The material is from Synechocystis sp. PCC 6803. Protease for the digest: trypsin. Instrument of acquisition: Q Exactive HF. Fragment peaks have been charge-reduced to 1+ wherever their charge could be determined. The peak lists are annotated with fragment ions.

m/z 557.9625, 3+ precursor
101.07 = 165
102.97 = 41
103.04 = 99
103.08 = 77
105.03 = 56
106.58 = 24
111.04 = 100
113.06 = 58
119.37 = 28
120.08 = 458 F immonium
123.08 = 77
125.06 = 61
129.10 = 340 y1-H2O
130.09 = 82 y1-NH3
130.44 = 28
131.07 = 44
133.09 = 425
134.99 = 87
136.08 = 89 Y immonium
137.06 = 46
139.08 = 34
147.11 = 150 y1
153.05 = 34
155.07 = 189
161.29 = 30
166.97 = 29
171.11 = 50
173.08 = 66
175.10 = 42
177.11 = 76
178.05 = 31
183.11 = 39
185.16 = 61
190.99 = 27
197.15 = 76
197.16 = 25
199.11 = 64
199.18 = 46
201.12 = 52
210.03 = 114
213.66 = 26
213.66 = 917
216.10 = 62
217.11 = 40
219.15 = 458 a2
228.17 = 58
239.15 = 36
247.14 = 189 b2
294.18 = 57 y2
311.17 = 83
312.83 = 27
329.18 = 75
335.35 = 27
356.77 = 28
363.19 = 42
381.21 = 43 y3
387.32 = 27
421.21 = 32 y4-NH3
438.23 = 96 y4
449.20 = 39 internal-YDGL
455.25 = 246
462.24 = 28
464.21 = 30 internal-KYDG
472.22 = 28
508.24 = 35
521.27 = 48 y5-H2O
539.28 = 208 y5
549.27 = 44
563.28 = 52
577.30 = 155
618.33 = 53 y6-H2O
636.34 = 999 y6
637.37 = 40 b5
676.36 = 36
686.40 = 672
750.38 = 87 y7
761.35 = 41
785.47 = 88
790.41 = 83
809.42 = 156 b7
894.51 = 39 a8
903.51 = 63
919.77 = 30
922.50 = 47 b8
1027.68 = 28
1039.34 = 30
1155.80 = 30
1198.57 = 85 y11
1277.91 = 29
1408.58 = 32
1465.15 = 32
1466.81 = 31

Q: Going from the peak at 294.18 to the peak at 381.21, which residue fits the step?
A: Subtraction gives 87.03, which matches the residue mass of serine (S) (87.03).

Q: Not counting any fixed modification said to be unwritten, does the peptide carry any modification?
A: None to report.

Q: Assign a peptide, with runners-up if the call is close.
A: VFVKYDGLNPTGSFK
Certainty: very strong, 99%

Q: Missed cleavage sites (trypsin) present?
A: 1 (after K4).

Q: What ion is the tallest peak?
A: Ion y6 is the peak at m/z 636.34: the last 6 residues (PTGSFK), charge 1+.

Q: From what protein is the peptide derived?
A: Threonine synthase (thrC, P74193), residues 79 to 93.